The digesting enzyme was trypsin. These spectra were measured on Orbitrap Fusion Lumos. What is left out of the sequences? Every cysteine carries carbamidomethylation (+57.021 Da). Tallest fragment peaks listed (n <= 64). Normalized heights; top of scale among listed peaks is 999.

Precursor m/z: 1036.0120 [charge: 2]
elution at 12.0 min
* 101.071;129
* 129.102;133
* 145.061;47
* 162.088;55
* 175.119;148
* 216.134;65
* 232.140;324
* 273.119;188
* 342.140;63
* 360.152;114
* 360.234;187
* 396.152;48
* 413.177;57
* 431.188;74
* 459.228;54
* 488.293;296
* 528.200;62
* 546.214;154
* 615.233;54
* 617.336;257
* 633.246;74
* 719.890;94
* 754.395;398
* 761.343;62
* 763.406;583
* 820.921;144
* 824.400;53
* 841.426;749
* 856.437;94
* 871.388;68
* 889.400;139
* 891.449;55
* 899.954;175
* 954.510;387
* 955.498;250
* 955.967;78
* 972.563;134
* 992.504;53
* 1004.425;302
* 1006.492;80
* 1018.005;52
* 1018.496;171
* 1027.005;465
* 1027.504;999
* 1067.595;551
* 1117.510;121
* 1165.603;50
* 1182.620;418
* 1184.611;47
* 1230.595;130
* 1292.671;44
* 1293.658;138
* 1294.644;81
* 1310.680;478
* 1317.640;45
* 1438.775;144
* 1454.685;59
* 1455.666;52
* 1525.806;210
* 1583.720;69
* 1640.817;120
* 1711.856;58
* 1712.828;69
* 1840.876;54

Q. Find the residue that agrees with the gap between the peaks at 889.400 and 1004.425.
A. The distance between the peaks is 115.025, which fits the residue mass of aspartate (D), 115.027.

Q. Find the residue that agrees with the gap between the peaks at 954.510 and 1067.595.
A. The difference is 113.085, which corresponds to leucine or isoleucine (L/I), residue mass 113.084.

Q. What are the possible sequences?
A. SGQSADSKQDLLSHEQKGR
Posterior probability: 99%
Could also be: none in contention

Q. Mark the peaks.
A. 175.12 -> y1 | 232.14 -> y2 | 360.23 -> y3 | 488.29 -> y4 | 617.34 -> y5 | 754.40 -> y6 | 841.43 -> y7 | 954.51 -> y8 | 1067.60 -> y9 | 1182.62 -> y10 | 1310.68 -> y11 | 1438.78 -> y12 | 719.89 -> y12^2 | 1525.81 -> y13 | 763.41 -> y13^2 | 820.92 -> y14^2 | 1711.86 -> y15 | 856.44 -> y15^2 | 899.95 -> y16^2 | 992.50 -> y18^2 | 145.06 -> b2 | 273.12 -> b3 | 360.15 -> b4 | 431.19 -> b5 | 546.21 -> b6 | 633.25 -> b7 | 761.34 -> b8 | 889.40 -> b9 | 1004.43 -> b10 | 1117.51 -> b11 | 1230.60 -> b12 | 1454.69 -> b14 | 1583.72 -> b15 | 824.40 -> y7-17 | 1165.60 -> y10-17 | 1292.67 -> y11-18 | 1293.66 -> y11-17 | 891.45 -> y16-17^2 | 342.14 -> b4-18 | 413.18 -> b5-18 | 528.20 -> b6-18 | 615.23 -> b7-18 | 871.39 -> b9-18 | 1027.01 -> prec-18^2 | 1027.50 -> prec-17^2 | 216.13 -> internal-SK | 101.07 -> immonium Q

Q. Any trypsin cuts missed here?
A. Cleavage did not occur after K8 and K17; the total is 2.

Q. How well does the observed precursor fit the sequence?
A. We calculate m/z 1036.0118, so the error is +0.2 ppm.

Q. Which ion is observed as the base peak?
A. For m/z 1027.504, the assignment is prec-17^2: the whole peptide after loss of ammonia.

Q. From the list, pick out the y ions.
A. y1, y2, y3, y4, y5, y6, y7, y8, y9, y10, y11, y12, y13, y14, y15, y16 and y18.